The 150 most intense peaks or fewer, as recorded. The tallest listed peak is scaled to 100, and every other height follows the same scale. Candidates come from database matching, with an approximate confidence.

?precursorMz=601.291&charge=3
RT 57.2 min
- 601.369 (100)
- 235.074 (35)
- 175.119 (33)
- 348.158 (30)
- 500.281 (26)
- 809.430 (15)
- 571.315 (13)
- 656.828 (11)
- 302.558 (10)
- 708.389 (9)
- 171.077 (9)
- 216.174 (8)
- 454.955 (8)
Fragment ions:
| m/z | ion |
|---|---|
| 175.119 | y1 +R |
| 500.281 | y4 +PLD |
| 571.315 | y5 +A |
| 708.389 | y6 +H |
| 809.430 | y7 +T |
| 656.828 | y12^2 |
| 235.074 | b2 +M(+15.99)S |
| 348.158 | b3 +L |
| 171.077 | b2-CH4SO |
Suggested sequence: M(+15.99)SLAAGADM(+15.99)ITHAPLDR
Estimated confidence: 99%
Molecular formula: C74H124N22O26S2
Bond coverage: 8 of 16
Source protein: Amidohydrolase (DC432_14890, A0A2T7VZK8)
Residues the ladder does not order: M1-S2, G6-I10, P14-D16

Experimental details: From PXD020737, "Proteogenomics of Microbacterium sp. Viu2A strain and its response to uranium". Sampled organism(s): Microbacterium sp. The protease used was trypsin. Which instrument? Q Exactive HF.